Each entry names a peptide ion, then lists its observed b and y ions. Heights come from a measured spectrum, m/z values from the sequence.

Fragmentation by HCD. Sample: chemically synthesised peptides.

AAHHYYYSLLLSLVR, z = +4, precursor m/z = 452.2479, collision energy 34
(175.1190, 32) (y1)
(274.1874, 22) (y2)
(372.1666, 5) (b6^2)
(387.2714, 25) (y3)
(417.1993, 7) (b4)
(453.6983, 11) (b7^2)
(474.3035, 100) (y4)
(497.2143, 21) (b8^2)
(553.7563, 6) (b9^2)
(580.2626, 12) (b5)
(587.3875, 36) (y5)
(743.3260, 12) (b6)
(906.3893, 8) (b7)
(993.4213, 13) (b8)
(1106.5054, 5) (b9)

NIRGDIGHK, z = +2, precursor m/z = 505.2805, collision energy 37
(147.1128, 22) (y1)
(228.1343, 2) (b2)
(284.1717, 11) (y2)
(341.1932, 7) (y3)
(384.2354, 8) (b3)
(432.2278, 6) (b8^2)
(454.2773, 10) (y4)
(556.2838, 61) (b5)
(626.3256, 2) (y6)
(669.3679, 11) (b6)
(726.3893, 100) (b7)
(863.4482, 16) (b8)

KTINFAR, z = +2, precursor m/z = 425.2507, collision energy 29
(175.1190, 9) (y1)
(230.1499, 4) (b2)
(246.1561, 3) (y2)
(310.6794, 1) (y5^2)
(343.2340, 1) (b3)
(393.2245, 6) (y3)
(507.2674, 29) (y4)
(620.3515, 60) (y5)
(675.3824, 1) (b6)
(721.3992, 100) (y6)

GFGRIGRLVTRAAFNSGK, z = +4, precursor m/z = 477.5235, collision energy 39
(147.1128, 100) (y1)
(204.1343, 27) (y2)
(205.0972, 9) (b2)
(262.1186, 6) (b3)
(291.1663, 13) (y3)
(312.1610, 2) (y6^2)
(372.7168, 23) (b7^2)
(405.2474, 6) (b11^3)
(418.2197, 5) (b4)
(428.9264, 3) (b12^3)
(429.2589, 4) (b8^2)
(452.6055, 13) (b13^3)
(478.7931, 4) (b9^2)
(501.6283, 21) (b14^3)
(529.3169, 7) (b10^2)
(531.3038, 2) (b5)
(539.6426, 51) (b15^3)
(549.3251, 6) (y15^3)
(552.2776, 5) (y5)
(568.3323, 9) (y16^3)
(568.6533, 18) (b16^3)
(582.3302, 9) (y11^2)
(587.6604, 26) (b17^3)
(588.3253, 16) (b6)
(623.3148, 4) (y6)
(744.4264, 6) (b7)
(751.9388, 3) (b14^2)
(808.9603, 3) (b15^2)

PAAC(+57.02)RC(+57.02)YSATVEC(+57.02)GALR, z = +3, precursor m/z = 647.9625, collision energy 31
(169.0972, 32) (b2)
(175.1190, 26) (y1)
(240.1343, 9) (b3)
(288.6497, 6) (y5^2)
(358.6520, 5) (b6^2)
(416.2616, 29) (y4)
(440.1837, 14) (b7^2)
(483.6996, 23) (b8^2)
(519.2182, 24) (b9^2)
(569.7421, 31) (b10^2)
(576.2922, 66) (y5)
(705.3348, 100) (y6)
(804.4033, 47) (y7)
(851.8765, 10) (y14^2)
(887.3951, 63) (y15^2)
(905.4509, 41) (y8)
(922.9136, 68) (y16^2)
(976.4880, 11) (y9)
(1037.4292, 14) (b9)
(1063.5200, 11) (y10)
(1138.4768, 10) (b10)

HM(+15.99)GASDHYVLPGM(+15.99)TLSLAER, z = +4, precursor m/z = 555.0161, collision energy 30
(175.1190, 10) (y1)
(244.6450, 1) (y4^2)
(285.1016, 3) (b2)
(304.1616, 3) (y2)
(344.7030, 1) (y6^2)
(375.1987, 15) (y3)
(376.6427, 11) (b7^2)
(458.1743, 14) (b8^2)
(476.8727, 3) (b13^3)
(488.2827, 17) (y4)
(507.7085, 27) (b9^2)
(510.5552, 2) (b14^3)
(564.2505, 36) (b10^2)
(575.3148, 100) (y5)
(612.7770, 1) (b11^2)
(615.2191, 5) (b6)
(641.2877, 35) (b12^2)
(688.3988, 15) (y6)
(714.8054, 11) (b13^2)
(752.2781, 3) (b7)
(765.3292, 5) (b14^2)
(789.4465, 12) (y7)
(915.3414, 1) (b8)
(1014.4098, 5) (b9)
(1127.4939, 14) (b10)

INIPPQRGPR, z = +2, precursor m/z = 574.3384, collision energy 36
(175.1190, 21) (y1)
(228.1343, 100) (b2)
(272.1717, 2) (y2)
(329.1932, 8) (y3)
(341.2183, 6) (b3)
(404.2328, 64) (y7^2)
(460.7749, 12) (y8^2)
(517.7963, 11) (y9^2)
(710.4056, 11) (y6)
(807.4584, 48) (y7)
(920.5425, 3) (y8)

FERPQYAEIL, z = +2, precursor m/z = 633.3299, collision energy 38
(132.1019, 19) (y1)
(245.1860, 16) (y2)
(277.1183, 7) (b2)
(329.6690, 5) (b5^2)
(411.2007, 4) (b6^2)
(433.2194, 20) (b3)
(446.7192, 4) (b7^2)
(658.3307, 21) (b5)
(821.3940, 17) (b6)
(892.4312, 27) (b7)
(1021.4738, 100) (b8)
(1134.5579, 4) (b9)

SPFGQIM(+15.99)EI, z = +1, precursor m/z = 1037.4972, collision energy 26
(408.1799, 33) (y3)
(517.2405, 65) (b5)
(521.2640, 15) (y4)
(630.3246, 100) (b6)
(706.3440, 23) (y6)
(777.3600, 29) (b7)
(906.4026, 54) (b8)
(950.4652, 13) (y8)

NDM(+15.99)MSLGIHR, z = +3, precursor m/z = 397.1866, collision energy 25
(156.5926, 14) (y2^2)
(175.1190, 31) (y1)
(213.1346, 4) (y3^2)
(230.0771, 13) (b2)
(241.6453, 19) (y4^2)
(298.1874, 16) (y5^2)
(312.1779, 55) (y2)
(341.7034, 36) (y6^2)
(377.1125, 13) (b3)
(407.2236, 43) (y7^2)
(425.2619, 14) (y3)
(480.7413, 14) (y8^2)
(482.2834, 100) (y4)
(508.1530, 3) (b4)
(538.2548, 22) (y9^2)
(595.1851, 8) (b5)
(595.3674, 32) (y5)
(682.3995, 45) (y6)
(813.4399, 12) (y7)

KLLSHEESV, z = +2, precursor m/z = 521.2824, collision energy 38
(118.0863, 65) (y1)
(205.1183, 100) (y2)
(242.1863, 23) (b2)
(290.1843, 29) (b5^2)
(354.7056, 48) (b6^2)
(355.2704, 18) (b3)
(419.2269, 32) (b7^2)
(442.3024, 10) (b4)
(462.7429, 16) (b8^2)
(579.3613, 65) (b5)
(600.2624, 58) (y5)
(687.2944, 43) (y6)
(708.4039, 26) (b6)
(800.3785, 39) (y7)
(837.4465, 17) (b7)
(913.4625, 35) (y8)
(924.4785, 11) (b8)

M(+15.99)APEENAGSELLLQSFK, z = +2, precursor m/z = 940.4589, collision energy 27
(147.1128, 2) (y1)
(219.0798, 10) (b2)
(294.1812, 4) (y2)
(316.1326, 2) (b3)
(381.2133, 12) (y3)
(445.1751, 3) (b4)
(509.2718, 10) (y4)
(574.2177, 3) (b5)
(622.3559, 12) (y5)
(688.2607, 2) (b6)
(718.3750, 1) (y13^2)
(735.4399, 7) (y6)
(759.2978, 4) (b7)
(782.8963, 1) (y14^2)
(816.3193, 1) (b8)
(831.4227, 100) (y15^2)
(848.5240, 5) (y7)
(866.9412, 4) (y16^2)
(903.3513, 1) (b9)
(977.5666, 5) (y8)
(1032.3939, 1) (b10)
(1064.5986, 6) (y9)
(1121.6201, 27) (y10)
(1145.4779, 1) (b11)
(1192.6572, 14) (y11)
(1258.5620, 2) (b12)
(1306.7002, 14) (y12)
(1371.6461, 1) (b13)
(1435.7427, 9) (y13)
(1499.7046, 1) (b14)
(1564.7853, 3) (y14)
(1661.8381, 14) (y15)
(1732.8752, 1) (y16)

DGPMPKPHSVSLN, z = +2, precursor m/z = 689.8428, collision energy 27
(133.0608, 24) (y1)
(246.1448, 20) (y2)
(270.1085, 52) (b3)
(333.1768, 20) (y3)
(401.1489, 15) (b4)
(430.7078, 8) (b8^2)
(432.2453, 6) (y4)
(474.2238, 33) (b9^2)
(489.7720, 12) (y9^2)
(519.2773, 5) (y5)
(523.7581, 41) (b10^2)
(567.2740, 100) (b11^2)
(603.8186, 17) (y11^2)
(623.8161, 52) (b12^2)
(626.2966, 5) (b6)
(632.3293, 85) (y12^2)
(753.3890, 16) (y7)
(860.4083, 19) (b8)
(947.4404, 6) (b9)
(978.5367, 61) (y9)
(1046.5088, 26) (b10)
(1109.5771, 3) (y10)
(1133.5408, 12) (b11)